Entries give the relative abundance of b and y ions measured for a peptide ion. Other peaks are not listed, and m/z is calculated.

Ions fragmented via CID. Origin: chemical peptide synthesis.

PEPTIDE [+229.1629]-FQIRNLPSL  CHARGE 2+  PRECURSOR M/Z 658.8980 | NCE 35
```
{219.134, 7.1} [y2+]
{316.187, 58.6} [y3+]
{350.211, 3.0} [y6++]
{377.239, 29.3} [b1+]
{387.745, 52.5} [b4++]
{429.271, 6.1} [y4+]
{444.766, 100.0} [b5++]
{470.782, 6.1} [y8++]
{501.308, 61.6} [b6++]
{505.297, 50.5} [b2+]
{543.314, 1.0} [y5+]
{549.835, 57.6} [b7++]
{593.351, 58.6} [b8++]
{618.381, 36.4} [b3+]
{699.415, 26.3} [y6+]
{774.482, 14.1} [b4+]
{812.499, 29.3} [y7+]
{888.525, 14.1} [b5+]
{940.557, 56.5} [y8+]
{1001.609, 52.5} [b6+]
{1185.694, 1.0} [b8+]
```

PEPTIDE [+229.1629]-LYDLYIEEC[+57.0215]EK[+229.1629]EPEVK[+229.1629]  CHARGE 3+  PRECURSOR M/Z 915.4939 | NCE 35
```
{343.254, 11.0} [b1+]
{376.276, 22.0} [y1+]
{475.344, 24.0} [y2+]
{506.318, 9.0} [b2+]
{594.374, 2.0} [y6++]
{604.387, 3.0} [y3+]
{621.345, 91.0} [b3+]
{658.895, 4.0} [y7++]
{701.440, 100.0} [y4+]
{734.429, 21.0} [b4+]
{803.432, 24.0} [y9++]
{830.482, 21.0} [y5+]
{867.953, 1.0} [y10++]
{897.492, 25.0} [b5+]
{958.000, 21.0} [b11++]
{1006.027, 12.0} [y12++]
{1010.576, 17.0} [b6+]
{1022.521, 67.0} [b12++]
{1062.569, 68.0} [y13++]
{1071.047, 3.0} [b13++]
{1120.082, 9.0} [y14++]
{1135.569, 21.0} [b14++]
{1139.619, 20.0} [b7+]
{1185.103, 24.0} [b15++]
{1187.740, 6.0} [y6+]
{1201.614, 53.0} [y15++]
{1268.661, 13.0} [b8+]
{1316.783, 3.0} [y7+]
{1428.692, 4.0} [b9+]
{1476.813, 3.0} [y8+]
{1557.734, 9.0} [b10+]
{1605.856, 2.0} [y9+]
{1734.898, 2.0} [y10+]
```

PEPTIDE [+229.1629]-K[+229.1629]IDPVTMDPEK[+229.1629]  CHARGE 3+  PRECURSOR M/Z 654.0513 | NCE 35
```
{294.218, 1.0} [b1++]
{301.689, 2.0} [y3++]
{359.203, 1.0} [y4++]
{376.276, 3.0} [y1+]
{408.273, 100.0} [b3++]
{456.800, 1.0} [b4++]
{505.318, 1.0} [y2+]
{506.334, 5.0} [b5++]
{556.858, 5.0} [b6++]
{573.307, 1.0} [y8++]
{602.371, 35.0} [y3+]
{622.378, 5.0} [b7++]
{679.891, 57.0} [b8++]
{717.398, 4.0} [y4+]
{815.539, 9.0} [b3+]
{848.439, 2.0} [y5+]
{949.486, 3.0} [y6+]
{1145.607, 20.0} [y8+]
```

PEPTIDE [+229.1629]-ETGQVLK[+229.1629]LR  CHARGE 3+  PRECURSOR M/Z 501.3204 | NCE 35
```
{175.119, 20.6} [y1+]
{288.203, 11.8} [y2+]
{359.213, 14.7} [b1+]
{379.776, 5.9} [y4++]
{429.310, 5.9} [y5++]
{460.260, 11.8} [b2+]
{517.282, 11.8} [b3+]
{521.850, 11.8} [y7++]
{572.374, 67.6} [y8++]
{607.879, 100.0} [b7++]
{645.461, 44.1} [y3+]
{664.421, 73.5} [b8++]
{744.409, 20.6} [b5+]
{758.545, 5.9} [y4+]
{857.493, 8.8} [b6+]
```

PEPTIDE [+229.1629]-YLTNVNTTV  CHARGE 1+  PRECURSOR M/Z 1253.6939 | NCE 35
```
{393.234, 12.0} [b1+]
{506.318, 21.0} [b2+]
{607.365, 25.0} [b3+]
{721.408, 72.0} [b4+]
{820.477, 100.0} [b5+]
{861.468, 2.0} [y8+]
{934.520, 69.0} [b6+]
{1035.567, 66.0} [b7+]
{1136.615, 66.0} [b8+]
```

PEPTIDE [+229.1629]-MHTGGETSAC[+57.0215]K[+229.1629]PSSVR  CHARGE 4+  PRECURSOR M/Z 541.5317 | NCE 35
```
{175.119, 4.7} [y1+]
{249.638, 7.0} [b2++]
{273.156, 4.7} [y5++]
{300.162, 14.0} [b3++]
{328.673, 7.0} [b4++]
{357.184, 7.0} [b5++]
{361.219, 9.3} [y3+]
{407.559, 4.7} [y9+++]
{421.705, 37.2} [b6++]
{441.241, 4.7} [y10+++]
{448.251, 4.7} [y4+]
{451.785, 16.3} [y6++]
{472.229, 20.9} [b7++]
{484.256, 4.7} [y11+++]
{498.270, 62.8} [b2+]
{515.745, 7.0} [b8++]
{522.270, 23.3} [y13+++]
{531.800, 30.2} [y7++]
{545.304, 16.3} [y5+]
{551.263, 7.0} [b9++]
{555.952, 11.6} [y14+++]
{567.319, 53.5} [y8++]
{601.639, 4.7} [y15+++]
{610.835, 88.4} [y9++]
{656.339, 2.3} [b4+]
{661.358, 100.0} [y10++]
{663.669, 9.3} [b15+++]
{725.880, 18.6} [y11++]
{754.390, 41.9} [y12++]
{782.901, 48.8} [y13++]
{809.908, 2.3} [b11++]
{833.425, 9.3} [y14++]
{842.403, 4.7} [b6+]
```

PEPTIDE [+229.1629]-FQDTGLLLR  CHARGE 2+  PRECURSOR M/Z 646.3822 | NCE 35
```
{288.203, 1.0} [y2+]
{377.239, 8.0} [b1+]
{401.287, 1.0} [y3+]
{505.297, 7.0} [b2+]
{571.393, 3.0} [y5+]
{620.324, 94.0} [b3+]
{672.440, 100.0} [y6+]
{721.372, 3.0} [b4+]
{778.393, 11.0} [b5+]
{787.467, 6.0} [y7+]
{891.477, 22.0} [b6+]
{915.526, 10.0} [y8+]
{1004.561, 20.0} [b7+]
{1117.646, 12.0} [b8+]
```

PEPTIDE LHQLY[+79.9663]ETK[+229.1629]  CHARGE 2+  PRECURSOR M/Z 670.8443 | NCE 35
```
{251.150, 82.0} [b2+]
{368.165, 1.0} [b5++]
{376.276, 36.0} [y1+]
{379.209, 53.0} [b3+]
{432.686, 1.0} [b6++]
{477.323, 40.0} [y2+]
{481.743, 1.0} [y5++]
{492.293, 16.0} [b4+]
{545.773, 24.0} [y6++]
{606.366, 36.0} [y3+]
{614.302, 100.0} [y7++]
{735.323, 19.0} [b5+]
{849.396, 66.0} [y4+]
{864.365, 16.0} [b6+]
{962.480, 88.0} [y5+]
{965.413, 8.0} [b7+]
{1090.538, 2.0} [y6+]
```

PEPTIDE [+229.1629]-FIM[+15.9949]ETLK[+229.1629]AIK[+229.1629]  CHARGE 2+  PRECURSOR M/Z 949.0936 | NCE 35
```
{376.276, 2.0} [y1+]
{560.397, 1.0} [y3+]
{761.459, 1.0} [b9++]
{917.655, 100.0} [y4+]
{1521.911, 2.0} [b9+]
```